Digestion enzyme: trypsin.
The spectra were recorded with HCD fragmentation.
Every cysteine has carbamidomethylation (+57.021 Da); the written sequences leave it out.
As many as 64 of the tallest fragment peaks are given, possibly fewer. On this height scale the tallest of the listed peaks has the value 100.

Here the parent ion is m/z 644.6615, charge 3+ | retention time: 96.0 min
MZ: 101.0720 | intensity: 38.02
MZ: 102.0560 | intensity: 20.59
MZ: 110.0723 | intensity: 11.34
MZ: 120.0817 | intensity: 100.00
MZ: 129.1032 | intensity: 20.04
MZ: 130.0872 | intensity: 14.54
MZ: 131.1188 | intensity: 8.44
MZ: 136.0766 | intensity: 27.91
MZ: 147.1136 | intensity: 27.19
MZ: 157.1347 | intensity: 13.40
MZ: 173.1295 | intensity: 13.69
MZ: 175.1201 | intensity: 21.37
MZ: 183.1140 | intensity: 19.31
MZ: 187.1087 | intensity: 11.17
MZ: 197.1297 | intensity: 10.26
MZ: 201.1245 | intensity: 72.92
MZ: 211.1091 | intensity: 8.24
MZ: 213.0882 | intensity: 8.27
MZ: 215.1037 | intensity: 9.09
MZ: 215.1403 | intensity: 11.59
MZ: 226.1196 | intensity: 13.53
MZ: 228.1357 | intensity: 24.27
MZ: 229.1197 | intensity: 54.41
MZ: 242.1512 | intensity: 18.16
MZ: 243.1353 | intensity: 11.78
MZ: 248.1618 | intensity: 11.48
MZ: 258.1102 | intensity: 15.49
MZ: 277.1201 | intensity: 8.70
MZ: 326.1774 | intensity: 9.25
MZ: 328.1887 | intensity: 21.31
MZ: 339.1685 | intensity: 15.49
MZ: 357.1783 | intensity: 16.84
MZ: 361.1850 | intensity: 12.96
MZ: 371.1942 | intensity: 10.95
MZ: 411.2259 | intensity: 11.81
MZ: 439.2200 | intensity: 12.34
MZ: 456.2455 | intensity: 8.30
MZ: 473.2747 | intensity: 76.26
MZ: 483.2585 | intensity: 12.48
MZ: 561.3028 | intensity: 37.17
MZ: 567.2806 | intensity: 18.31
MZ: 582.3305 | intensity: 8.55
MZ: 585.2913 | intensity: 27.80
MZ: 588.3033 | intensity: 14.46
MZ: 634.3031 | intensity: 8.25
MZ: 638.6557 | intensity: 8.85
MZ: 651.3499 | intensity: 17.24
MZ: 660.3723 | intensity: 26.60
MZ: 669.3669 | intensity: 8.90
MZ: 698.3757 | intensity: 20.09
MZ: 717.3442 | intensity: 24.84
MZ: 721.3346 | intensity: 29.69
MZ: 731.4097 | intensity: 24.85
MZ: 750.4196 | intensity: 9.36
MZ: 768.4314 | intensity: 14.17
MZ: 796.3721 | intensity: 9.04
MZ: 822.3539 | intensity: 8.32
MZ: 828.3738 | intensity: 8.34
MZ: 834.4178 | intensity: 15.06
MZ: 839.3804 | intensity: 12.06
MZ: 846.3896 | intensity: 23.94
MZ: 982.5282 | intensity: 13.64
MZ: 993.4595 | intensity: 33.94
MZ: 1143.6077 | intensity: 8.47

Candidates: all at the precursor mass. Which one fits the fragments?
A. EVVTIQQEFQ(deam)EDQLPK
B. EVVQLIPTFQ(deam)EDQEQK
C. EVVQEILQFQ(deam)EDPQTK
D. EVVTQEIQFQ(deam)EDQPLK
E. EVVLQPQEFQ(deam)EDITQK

C; EVVQEILQFQ(deam)EDPQTK. Matched b and y ions by option: 3 for A, 4 for B, 12 for C, 4 for D and 3 for E.

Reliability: 99%
Identified fragments: 101.0720 (immonium Q) | 102.0560 (a1) | 120.0817 (immonium F) | 129.1032 (y1-H2O) | 130.0872 (y1-NH3) | 147.1136 (y1) | 201.1245 (a2) | 211.1091 (b2-H2O) | 213.0882 (int(DP)) | 215.1403 (int(EI-CO)) | 226.1196 (int(PQ)) | 228.1357 (y4-H2O²⁺) | 229.1197 (b2) | 242.1512 (int(LQ)) | 243.1353 (int(EI)) | 248.1618 (y2) | 258.1102 (int(QE)) | 277.1201 (int(FQ(deam))) | 328.1887 (b3) | 339.1685 (int(VQE-H2O)) | 357.1783 (int(VQE)) | 371.1942 (int(QEI)) | 439.2200 (b4-NH3) | 456.2455 (b4) | 473.2747 (y4) | 567.2806 (b5-H2O) | 585.2913 (b5) | 588.3033 (y5) | 638.6557 (precursor-H2O³⁺) | 698.3757 (b6) | 717.3442 (y6) | 828.3738 (y7-H2O) | 846.3896 (y7) | 993.4595 (y8)